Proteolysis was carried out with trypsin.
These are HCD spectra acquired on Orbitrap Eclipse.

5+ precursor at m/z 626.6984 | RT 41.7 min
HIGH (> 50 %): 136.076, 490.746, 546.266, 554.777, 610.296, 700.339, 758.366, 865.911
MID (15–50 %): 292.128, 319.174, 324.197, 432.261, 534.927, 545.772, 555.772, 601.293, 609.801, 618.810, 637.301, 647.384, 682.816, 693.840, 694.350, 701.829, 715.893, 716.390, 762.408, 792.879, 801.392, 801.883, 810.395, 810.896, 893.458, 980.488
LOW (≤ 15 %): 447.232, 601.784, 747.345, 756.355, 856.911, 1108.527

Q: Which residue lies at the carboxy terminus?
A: It is arginine (R).

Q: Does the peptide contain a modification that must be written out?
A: None.

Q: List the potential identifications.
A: TGEEDKKINEELESQYQQSMDSKLSGR (confidence 0.99)

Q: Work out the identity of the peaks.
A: 319.174 y3, 432.261 y4, 647.384 y6, 324.197 y6^2, 762.408 y7, 893.458 y8, 447.232 y8^2, 980.488 y9, 490.746 y9^2, 554.777 y10^2, 618.810 y11^2, 700.339 y12^2, 637.301 b11^2, 693.840 b12^2, 758.366 b13^2, 801.883 b14^2, 534.927 b14^3, 865.911 b15^2, 545.772 y10-H2O^2, 546.266 y10-NH3^2, 609.801 y11-H2O^2, 610.296 y11-NH3^2, 792.879 b14-H2O^2, 856.911 b15-H2O^2, 292.128 internal QY, 136.076 imm(Y)